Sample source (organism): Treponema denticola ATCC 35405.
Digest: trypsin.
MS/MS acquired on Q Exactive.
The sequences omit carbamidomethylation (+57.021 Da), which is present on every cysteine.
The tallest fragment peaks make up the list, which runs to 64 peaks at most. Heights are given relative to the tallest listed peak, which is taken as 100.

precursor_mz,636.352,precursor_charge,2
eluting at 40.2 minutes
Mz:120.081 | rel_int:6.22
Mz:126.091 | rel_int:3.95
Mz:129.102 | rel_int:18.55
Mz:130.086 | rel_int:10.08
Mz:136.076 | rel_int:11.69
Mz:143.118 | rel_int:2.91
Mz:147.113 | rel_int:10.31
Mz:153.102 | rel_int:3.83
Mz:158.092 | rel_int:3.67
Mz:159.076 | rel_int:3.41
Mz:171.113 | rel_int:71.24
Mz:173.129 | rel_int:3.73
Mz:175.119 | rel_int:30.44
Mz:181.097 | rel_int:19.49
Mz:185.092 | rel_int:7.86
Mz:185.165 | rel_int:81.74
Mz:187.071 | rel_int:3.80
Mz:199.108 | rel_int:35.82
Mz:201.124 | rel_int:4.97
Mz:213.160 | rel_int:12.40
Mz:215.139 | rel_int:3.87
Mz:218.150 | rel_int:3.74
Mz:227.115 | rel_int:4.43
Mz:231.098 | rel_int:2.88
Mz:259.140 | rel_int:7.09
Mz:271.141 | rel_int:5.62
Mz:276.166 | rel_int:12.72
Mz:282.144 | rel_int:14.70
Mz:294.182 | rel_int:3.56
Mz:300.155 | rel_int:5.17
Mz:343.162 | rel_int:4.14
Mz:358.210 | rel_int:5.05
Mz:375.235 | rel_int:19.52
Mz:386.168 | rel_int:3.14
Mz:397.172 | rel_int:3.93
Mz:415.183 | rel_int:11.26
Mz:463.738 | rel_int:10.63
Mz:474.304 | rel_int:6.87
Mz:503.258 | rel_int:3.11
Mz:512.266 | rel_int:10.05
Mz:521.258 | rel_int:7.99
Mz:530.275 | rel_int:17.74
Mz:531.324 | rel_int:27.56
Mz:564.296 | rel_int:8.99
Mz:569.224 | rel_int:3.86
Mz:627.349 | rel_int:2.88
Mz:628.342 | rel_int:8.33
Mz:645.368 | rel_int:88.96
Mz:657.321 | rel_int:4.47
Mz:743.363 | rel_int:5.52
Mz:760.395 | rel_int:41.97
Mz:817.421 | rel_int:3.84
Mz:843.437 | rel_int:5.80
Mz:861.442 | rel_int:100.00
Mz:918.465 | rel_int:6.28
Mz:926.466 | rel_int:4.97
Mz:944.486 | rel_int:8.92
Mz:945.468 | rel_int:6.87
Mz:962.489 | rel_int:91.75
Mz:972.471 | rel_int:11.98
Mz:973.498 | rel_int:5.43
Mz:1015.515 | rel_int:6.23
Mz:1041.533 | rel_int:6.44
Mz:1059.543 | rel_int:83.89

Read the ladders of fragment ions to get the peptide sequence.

A precursor at m/z 636.352 with charge 2+ means a neutral mass of 1270.689 Da.

y ions read from the C-terminal end; the starting point is water plus a proton (19.018):
y1 175.119: +156.101 = R
y2 276.166: +101.047 = T
y3 375.235: +99.069 = V
y4 474.304: +99.069 = V
y5 531.324: +57.020 = G
y6 645.368: +114.044 = N
y7 760.395: +115.027 = D
y8 861.442: +101.047 = T
y9 962.489: +101.047 = T
y10 1059.543: +97.054 = P
The whole peptide (MH+) lies 212.15 above the last y ion, matching a gap consistent with L/I + V

Putting the steps together: [212.15 Da]PTTDNGVVTR. This is not a full sequence.

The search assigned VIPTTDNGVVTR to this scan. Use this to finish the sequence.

- VI: calculated 212.152, observed 212.15
Calculated mass 1270.688 Da; observed 1270.689 Da.

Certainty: 99%
Annotated peaks: 861.442 is y_8 | 962.489 is y_9 | 645.368 is y_6 | 1059.543 is y_10 | 185.165 is a_2 | 171.113 is internal-PT-CO | 760.395 is y_7 | 199.108 is internal-PT | 175.119 is y_1 | 531.324 is y_5 | 375.235 is y_3 | 181.097 is internal-PT-H2O | 530.275 is y_10++ | 282.144 is internal-PTT-H2O | 276.166 is y_2 | 213.160 is b_2 | 415.183 is internal-PTTD | 944.486 is y_9-H2O | 628.342 is y_6-NH3 | 259.140 is y_2-NH3 | 474.304 is y_4 | 945.468 is y_9-NH3 | 1041.533 is y_10-H2O | 843.437 is y_8-H2O | 271.141 is internal-NGV | 743.363 is y_7-NH3 | 300.155 is internal-PTT | 358.210 is y_3-NH3 | 201.124 is internal-VT | 173.129 is internal-VT-CO | 158.092 is y_1-NH3 | 386.168 is internal-DNGV | 627.349 is precursor-H2O++